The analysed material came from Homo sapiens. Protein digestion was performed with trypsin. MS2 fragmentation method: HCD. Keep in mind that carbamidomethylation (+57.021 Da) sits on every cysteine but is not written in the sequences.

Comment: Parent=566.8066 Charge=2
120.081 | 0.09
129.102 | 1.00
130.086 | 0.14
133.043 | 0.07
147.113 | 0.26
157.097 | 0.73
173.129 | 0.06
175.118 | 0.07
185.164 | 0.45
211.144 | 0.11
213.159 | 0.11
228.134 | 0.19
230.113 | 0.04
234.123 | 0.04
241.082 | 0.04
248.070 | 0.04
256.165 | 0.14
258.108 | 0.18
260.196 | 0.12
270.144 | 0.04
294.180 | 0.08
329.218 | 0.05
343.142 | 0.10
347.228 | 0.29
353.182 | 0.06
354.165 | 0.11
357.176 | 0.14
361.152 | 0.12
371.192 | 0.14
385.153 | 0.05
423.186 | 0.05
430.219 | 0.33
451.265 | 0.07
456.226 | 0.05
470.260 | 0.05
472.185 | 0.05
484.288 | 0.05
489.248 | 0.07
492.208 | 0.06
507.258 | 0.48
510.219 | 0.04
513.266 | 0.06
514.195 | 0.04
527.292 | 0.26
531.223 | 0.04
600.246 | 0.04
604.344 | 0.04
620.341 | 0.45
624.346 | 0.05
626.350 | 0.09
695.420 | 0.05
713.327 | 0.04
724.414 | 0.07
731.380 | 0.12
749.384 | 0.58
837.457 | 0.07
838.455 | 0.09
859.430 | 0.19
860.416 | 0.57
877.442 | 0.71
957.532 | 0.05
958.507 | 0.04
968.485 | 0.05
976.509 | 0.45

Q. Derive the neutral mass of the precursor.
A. Taking the proton mass 1.00728 off the m/z and then multiplying by 2 gives 1131.599 Da.

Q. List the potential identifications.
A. [Carbamyl]-LVQELCSLK (99%)

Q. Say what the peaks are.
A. 129.102 -> a1, 130.086 -> y1-NH3, 133.043 -> Imm-C(cam), 147.113 -> y1, 157.097 -> b1, 228.134 -> VQ internal, 230.113 -> QE-CO internal, 248.070 -> CS internal, 256.165 -> b2, 258.108 -> QE internal, 260.196 -> y2, 329.218 -> y3-H2O, 343.142 -> LCS-H2O internal, 347.228 -> y3, 353.182 -> QEL-H2O internal, 357.176 -> VQE internal, 361.152 -> LCS internal, 371.192 -> QEL internal, 430.219 -> y7-H2O²⁺, 470.260 -> VQEL internal, 489.248 -> y4-H2O, 507.258 -> y4, 513.266 -> b4, 531.223 -> QELC internal, 620.341 -> y5, 626.350 -> b5, 731.380 -> y6-H2O, 749.384 -> y6, 859.430 -> y7-H2O, 860.416 -> y7-NH3, 877.442 -> y7, 958.507 -> y8-H2O, 968.485 -> b8-H2O, 976.509 -> y8

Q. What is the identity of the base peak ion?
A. m/z 129.102: a1, the first residue (L), charge 1+, minus CO.

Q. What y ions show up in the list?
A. y1, y2, y3, y4, y5, y6, y7 and y8.

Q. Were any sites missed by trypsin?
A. None were missed.